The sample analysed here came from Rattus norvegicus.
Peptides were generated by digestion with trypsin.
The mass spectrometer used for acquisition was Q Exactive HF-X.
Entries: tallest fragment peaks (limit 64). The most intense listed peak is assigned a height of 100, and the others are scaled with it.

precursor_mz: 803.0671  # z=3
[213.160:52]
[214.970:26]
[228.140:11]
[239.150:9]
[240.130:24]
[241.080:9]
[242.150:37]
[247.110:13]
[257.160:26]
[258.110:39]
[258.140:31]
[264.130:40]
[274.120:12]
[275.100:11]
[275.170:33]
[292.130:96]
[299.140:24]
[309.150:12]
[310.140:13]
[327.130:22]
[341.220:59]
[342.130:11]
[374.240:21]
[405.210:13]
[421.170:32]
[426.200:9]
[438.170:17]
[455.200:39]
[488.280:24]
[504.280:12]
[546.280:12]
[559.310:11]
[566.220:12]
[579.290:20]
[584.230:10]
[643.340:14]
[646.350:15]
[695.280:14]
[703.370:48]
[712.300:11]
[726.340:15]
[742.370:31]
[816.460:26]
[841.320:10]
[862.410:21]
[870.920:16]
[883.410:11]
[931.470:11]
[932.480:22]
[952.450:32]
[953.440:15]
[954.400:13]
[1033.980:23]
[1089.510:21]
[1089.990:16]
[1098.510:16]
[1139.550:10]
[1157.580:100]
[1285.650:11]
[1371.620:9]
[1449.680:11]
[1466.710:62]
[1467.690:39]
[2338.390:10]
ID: no confident match
Neutral mass: 2406.179 Da